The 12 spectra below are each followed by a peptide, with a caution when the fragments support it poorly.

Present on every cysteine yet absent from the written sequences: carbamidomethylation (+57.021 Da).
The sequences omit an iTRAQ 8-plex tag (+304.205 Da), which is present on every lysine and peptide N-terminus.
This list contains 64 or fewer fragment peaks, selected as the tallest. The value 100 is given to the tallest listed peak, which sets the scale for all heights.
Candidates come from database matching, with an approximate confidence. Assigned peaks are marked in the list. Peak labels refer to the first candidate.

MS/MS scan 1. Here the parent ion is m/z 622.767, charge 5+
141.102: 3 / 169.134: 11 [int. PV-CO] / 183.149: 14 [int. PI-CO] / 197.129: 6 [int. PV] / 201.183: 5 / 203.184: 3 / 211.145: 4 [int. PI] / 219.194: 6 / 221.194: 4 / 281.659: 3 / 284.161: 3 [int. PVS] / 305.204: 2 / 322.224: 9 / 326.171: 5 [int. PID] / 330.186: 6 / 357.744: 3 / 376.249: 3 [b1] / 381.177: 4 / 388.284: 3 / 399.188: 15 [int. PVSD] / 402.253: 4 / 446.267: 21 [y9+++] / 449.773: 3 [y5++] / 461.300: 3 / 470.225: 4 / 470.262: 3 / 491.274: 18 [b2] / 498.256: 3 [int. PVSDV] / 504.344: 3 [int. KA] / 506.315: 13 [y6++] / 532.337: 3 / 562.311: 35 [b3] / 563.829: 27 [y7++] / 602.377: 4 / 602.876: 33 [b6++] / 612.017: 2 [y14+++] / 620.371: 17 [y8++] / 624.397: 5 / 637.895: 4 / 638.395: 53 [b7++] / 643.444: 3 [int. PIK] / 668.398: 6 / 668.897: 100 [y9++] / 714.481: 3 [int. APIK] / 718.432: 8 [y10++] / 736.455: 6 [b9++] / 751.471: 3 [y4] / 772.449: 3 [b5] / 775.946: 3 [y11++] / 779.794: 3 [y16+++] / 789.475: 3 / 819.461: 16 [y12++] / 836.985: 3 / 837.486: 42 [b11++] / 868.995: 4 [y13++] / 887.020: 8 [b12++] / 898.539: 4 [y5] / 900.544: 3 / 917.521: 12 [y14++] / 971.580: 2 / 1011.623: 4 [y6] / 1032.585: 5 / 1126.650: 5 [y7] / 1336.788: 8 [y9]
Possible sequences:
1) ADAPIKAPVSDVPIDLFSGKR via the M+1 peak (firm, 99%)
Precursor neutral mass: 3108.799 Da (M+1 peak)

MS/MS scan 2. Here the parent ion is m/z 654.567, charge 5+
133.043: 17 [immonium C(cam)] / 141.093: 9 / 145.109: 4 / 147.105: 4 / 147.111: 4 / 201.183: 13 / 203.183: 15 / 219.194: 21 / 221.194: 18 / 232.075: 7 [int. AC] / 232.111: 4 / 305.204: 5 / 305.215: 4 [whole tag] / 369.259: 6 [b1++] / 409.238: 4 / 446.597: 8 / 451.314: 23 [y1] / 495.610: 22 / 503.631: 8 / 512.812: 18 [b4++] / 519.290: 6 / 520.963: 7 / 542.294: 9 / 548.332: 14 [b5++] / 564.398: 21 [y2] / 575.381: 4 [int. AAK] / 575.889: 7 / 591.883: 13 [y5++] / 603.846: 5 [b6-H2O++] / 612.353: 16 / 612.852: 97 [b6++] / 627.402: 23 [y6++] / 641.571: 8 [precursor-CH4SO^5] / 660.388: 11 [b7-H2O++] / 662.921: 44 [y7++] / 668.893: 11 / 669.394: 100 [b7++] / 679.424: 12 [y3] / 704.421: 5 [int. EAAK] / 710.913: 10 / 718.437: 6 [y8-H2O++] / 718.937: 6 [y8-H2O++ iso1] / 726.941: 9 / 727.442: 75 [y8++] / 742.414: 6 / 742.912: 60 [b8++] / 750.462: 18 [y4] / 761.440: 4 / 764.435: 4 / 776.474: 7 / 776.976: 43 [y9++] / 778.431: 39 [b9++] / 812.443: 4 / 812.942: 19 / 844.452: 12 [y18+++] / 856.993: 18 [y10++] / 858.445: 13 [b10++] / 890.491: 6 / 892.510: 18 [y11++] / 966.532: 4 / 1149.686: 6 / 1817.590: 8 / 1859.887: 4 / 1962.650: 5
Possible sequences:
1) KATDAELM[Oxidation]ACVEAAKADIK via the M+1 peak (firm, 99%)
Precursor neutral mass: 3267.799 Da (M+1 peak)

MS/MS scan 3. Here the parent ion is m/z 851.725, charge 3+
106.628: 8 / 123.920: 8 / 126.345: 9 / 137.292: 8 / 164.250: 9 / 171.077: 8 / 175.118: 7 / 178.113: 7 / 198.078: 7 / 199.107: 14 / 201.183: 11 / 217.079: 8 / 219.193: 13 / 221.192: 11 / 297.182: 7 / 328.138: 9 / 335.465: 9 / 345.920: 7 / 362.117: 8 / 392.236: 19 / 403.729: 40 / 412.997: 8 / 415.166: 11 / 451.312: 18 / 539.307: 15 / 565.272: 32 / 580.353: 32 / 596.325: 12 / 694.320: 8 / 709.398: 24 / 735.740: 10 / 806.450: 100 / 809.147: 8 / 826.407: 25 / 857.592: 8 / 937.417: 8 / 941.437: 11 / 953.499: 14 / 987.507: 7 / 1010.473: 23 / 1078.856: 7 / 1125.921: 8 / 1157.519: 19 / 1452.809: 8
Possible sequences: unknown
Precursor neutral mass: 2552.153 Da

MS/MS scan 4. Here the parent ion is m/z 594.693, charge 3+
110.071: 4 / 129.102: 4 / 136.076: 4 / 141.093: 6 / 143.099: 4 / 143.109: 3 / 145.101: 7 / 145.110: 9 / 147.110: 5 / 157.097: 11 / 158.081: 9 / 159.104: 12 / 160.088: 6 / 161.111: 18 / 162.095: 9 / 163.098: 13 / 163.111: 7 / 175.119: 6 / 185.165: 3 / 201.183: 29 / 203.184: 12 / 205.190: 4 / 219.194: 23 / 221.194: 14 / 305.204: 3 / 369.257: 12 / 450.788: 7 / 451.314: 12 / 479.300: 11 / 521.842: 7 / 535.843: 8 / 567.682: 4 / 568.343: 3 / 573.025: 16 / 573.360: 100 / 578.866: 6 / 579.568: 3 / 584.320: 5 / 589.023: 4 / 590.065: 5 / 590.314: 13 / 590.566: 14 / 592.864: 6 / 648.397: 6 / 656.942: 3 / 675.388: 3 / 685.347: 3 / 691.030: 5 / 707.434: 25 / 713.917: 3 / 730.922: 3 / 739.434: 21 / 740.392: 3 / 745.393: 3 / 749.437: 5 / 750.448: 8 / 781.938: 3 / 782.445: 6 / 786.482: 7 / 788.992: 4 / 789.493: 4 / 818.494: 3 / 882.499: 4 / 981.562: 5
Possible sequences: no reliable match
Precursor neutral mass: 1781.057 Da

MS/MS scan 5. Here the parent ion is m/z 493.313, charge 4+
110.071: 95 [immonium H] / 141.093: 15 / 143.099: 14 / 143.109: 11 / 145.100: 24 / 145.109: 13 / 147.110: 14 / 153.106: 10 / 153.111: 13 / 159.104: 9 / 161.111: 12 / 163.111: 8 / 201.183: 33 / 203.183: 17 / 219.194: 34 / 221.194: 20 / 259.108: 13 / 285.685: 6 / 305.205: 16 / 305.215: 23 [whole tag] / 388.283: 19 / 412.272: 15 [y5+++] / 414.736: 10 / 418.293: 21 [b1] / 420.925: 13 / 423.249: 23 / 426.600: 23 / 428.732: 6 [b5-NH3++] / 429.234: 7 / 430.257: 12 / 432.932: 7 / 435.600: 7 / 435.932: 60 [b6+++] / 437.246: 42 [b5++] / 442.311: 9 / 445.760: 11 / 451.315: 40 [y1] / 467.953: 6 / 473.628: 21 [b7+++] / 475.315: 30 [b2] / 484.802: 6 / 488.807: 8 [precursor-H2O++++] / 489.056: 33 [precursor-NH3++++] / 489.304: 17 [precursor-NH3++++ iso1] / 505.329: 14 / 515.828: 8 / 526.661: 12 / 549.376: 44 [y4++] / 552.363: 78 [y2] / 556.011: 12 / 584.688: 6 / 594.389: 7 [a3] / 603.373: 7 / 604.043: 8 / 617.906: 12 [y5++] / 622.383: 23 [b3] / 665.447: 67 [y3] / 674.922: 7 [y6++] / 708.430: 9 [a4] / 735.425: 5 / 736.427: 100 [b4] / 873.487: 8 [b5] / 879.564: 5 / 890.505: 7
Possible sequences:
1) IGFNHKITK (firm, 99%)
Precursor neutral mass: 1969.223 Da

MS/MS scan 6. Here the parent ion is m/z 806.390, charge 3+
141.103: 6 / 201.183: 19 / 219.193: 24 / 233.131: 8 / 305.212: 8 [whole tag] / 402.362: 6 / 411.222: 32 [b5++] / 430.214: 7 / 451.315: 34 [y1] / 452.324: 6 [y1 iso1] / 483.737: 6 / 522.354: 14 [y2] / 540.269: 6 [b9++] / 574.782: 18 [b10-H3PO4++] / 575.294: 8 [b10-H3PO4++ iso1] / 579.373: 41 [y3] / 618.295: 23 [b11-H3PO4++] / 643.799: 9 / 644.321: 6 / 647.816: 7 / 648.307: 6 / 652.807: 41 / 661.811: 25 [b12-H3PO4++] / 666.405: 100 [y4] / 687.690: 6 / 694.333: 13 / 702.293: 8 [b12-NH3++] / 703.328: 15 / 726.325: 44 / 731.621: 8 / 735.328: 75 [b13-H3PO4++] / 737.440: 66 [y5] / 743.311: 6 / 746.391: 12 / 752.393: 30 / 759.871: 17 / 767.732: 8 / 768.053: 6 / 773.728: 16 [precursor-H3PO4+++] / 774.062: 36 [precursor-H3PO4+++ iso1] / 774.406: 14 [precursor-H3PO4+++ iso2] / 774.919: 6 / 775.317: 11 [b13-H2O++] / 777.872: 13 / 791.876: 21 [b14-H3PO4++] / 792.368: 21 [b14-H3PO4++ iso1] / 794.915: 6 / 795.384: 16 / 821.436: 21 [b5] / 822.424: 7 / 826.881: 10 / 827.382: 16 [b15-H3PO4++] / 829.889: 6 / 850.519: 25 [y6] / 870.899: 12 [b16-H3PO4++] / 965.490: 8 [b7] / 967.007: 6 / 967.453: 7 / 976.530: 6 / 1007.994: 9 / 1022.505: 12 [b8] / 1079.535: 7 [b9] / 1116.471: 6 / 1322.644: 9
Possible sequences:
1) RSSADGSGGS[Phospho]SSM[Oxidation]LASGAK (fair, 80%)
2) RSSADGSGGSS[Phospho]SM[Oxidation]LASGAK (speculative, 15%)
Precursor neutral mass: 2416.148 Da

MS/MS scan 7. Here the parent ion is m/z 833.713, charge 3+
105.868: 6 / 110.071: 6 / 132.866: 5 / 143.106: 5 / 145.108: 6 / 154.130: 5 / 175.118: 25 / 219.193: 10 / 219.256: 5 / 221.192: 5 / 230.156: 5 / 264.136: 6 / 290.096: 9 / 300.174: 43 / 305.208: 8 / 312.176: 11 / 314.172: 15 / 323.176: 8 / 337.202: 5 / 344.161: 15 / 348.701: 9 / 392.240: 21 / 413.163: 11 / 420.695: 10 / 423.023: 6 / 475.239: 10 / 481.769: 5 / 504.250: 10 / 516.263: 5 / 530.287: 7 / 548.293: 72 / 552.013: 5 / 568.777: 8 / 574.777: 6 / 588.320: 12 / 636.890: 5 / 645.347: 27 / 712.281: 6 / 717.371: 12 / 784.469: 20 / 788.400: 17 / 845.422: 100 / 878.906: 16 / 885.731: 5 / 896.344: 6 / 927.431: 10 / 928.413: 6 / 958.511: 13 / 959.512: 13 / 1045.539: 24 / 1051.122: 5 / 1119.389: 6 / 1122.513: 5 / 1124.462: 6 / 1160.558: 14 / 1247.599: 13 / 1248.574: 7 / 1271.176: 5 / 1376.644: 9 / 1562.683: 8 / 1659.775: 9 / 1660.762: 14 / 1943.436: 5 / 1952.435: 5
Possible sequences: unassigned
Precursor neutral mass: 2498.117 Da

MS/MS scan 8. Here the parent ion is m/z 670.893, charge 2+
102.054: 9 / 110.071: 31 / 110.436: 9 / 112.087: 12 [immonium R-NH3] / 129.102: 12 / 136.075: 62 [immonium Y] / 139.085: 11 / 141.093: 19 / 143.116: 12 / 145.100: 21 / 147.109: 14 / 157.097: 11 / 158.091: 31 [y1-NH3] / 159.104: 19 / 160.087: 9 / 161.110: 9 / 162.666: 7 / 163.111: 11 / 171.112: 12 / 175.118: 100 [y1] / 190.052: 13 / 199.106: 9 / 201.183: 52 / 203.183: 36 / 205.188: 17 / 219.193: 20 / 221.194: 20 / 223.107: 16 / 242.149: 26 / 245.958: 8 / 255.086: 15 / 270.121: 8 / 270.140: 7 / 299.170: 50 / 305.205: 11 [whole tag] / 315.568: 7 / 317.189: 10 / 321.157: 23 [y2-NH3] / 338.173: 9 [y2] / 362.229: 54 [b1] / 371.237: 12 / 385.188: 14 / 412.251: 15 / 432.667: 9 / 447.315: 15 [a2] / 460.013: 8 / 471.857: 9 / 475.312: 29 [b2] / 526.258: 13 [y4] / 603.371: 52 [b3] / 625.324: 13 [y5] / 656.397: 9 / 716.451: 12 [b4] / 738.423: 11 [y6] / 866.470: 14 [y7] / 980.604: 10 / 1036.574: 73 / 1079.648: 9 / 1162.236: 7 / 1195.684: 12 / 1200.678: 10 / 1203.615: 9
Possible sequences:
1) GIQIVTSYR (firm, 99%)
Precursor neutral mass: 1339.771 Da

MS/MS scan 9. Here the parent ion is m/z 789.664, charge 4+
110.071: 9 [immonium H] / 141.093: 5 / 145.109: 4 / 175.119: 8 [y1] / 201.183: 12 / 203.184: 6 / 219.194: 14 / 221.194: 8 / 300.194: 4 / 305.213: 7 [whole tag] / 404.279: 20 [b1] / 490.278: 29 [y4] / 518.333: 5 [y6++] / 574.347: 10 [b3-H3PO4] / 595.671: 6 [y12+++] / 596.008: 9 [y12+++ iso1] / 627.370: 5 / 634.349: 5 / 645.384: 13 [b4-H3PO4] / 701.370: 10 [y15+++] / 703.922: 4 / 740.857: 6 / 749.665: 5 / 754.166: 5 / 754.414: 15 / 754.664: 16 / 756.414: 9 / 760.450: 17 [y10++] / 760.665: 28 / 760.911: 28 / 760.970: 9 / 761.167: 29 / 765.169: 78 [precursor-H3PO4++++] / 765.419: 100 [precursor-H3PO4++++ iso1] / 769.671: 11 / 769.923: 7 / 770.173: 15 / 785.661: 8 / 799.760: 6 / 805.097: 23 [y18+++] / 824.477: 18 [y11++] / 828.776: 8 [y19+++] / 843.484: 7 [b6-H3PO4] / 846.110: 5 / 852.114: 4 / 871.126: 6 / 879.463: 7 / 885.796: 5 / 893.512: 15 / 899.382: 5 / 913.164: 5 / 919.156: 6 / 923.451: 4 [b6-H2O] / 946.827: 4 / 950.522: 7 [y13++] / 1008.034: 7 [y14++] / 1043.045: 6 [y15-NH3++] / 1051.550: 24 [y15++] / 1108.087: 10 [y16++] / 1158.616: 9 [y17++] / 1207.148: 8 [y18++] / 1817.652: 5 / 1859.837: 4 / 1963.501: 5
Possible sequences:
1) VTS[Phospho]APTLSDDHQNLQELKPFAR (fair, 65%)
2) VT[Phospho]SAPTLSDDHQNLQELKPFAR (speculative, 30%)
Precursor neutral mass: 3154.627 Da

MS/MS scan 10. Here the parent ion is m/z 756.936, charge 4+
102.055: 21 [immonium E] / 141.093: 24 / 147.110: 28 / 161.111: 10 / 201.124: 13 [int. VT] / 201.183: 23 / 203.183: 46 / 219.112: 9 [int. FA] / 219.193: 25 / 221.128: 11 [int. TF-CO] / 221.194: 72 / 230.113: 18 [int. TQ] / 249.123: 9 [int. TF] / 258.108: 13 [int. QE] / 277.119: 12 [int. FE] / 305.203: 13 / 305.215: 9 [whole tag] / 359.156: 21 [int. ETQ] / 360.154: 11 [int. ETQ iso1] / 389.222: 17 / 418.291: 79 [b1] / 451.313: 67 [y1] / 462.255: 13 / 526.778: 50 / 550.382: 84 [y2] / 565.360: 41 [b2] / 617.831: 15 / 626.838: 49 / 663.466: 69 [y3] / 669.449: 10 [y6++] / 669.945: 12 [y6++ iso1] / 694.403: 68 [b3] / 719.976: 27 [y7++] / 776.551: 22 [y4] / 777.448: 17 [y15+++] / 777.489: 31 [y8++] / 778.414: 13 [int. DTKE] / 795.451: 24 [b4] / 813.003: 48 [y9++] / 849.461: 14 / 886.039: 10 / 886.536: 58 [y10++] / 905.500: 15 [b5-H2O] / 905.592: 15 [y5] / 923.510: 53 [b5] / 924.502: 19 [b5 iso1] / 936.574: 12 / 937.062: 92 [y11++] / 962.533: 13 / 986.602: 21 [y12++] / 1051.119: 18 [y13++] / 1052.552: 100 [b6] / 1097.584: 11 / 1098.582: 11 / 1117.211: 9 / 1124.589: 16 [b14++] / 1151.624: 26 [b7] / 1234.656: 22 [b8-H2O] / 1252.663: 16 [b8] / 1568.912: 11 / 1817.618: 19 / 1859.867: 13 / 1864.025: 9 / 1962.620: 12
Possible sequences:
1) IFETQEVTFADTKEIIVK via the M+1 peak (firm, 99%)
Precursor neutral mass: 3023.715 Da (M+1 peak)

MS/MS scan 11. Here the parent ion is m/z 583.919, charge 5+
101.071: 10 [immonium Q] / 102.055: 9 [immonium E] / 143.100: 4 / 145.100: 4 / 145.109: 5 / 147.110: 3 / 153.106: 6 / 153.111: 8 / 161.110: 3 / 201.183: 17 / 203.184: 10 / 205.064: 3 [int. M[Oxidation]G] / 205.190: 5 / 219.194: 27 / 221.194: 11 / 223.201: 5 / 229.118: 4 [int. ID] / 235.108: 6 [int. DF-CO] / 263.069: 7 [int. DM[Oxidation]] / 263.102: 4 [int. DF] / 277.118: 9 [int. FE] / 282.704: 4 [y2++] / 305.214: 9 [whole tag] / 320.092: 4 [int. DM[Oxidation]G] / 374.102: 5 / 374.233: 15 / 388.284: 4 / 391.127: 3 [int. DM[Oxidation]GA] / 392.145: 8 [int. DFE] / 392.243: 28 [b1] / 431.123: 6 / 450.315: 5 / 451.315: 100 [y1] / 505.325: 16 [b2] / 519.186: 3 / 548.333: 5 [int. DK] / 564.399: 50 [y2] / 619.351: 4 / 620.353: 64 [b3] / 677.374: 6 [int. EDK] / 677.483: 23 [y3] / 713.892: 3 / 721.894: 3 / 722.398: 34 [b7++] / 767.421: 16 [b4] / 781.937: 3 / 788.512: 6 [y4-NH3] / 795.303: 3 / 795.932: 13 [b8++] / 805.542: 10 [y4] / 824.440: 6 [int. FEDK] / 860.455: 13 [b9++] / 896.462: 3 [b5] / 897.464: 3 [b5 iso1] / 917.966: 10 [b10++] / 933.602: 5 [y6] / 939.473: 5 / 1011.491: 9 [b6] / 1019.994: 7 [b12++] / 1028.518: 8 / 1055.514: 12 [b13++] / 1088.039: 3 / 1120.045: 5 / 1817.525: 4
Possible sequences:
1) SIDFEDKFEDM[Oxidation]GAQLIK via the M+1 peak (firm, 99%)
Precursor neutral mass: 2914.559 Da (M+1 peak)

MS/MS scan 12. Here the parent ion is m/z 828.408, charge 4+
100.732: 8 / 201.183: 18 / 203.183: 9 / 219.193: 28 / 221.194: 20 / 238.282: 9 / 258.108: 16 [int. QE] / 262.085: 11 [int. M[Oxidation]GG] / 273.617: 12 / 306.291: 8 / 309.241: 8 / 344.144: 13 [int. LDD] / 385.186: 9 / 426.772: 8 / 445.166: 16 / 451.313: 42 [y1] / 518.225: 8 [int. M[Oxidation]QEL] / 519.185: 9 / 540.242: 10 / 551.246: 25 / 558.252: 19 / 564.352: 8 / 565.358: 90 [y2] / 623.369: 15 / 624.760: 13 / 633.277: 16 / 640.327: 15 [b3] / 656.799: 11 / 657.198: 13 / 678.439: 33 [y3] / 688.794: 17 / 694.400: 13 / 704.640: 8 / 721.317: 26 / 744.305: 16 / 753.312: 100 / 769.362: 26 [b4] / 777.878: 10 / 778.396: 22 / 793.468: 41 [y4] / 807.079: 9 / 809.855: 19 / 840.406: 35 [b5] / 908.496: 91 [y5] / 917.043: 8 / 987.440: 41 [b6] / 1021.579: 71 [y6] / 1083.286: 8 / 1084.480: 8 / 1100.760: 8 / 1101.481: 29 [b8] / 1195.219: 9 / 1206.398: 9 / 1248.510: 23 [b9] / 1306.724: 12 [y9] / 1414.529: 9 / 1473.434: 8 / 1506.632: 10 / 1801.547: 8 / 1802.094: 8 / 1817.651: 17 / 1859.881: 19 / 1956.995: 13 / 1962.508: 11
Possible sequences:
1) SM[Oxidation]TEAM[Oxidation]GGM[Oxidation]QELLGSQDGLLDDLNK via the M+1 peak (firm, 98%)
Precursor neutral mass: 3309.603 Da (M+1 peak)

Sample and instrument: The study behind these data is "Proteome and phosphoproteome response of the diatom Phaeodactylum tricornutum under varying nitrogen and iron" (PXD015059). Material from Phaeodactylum tricornutum was analysed. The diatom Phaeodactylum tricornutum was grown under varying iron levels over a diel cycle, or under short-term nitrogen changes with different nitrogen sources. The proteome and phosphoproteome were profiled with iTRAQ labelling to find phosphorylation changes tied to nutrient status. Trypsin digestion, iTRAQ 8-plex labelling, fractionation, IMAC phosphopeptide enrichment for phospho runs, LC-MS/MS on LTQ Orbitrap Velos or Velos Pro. MS instrument: LTQ Orbitrap Velos.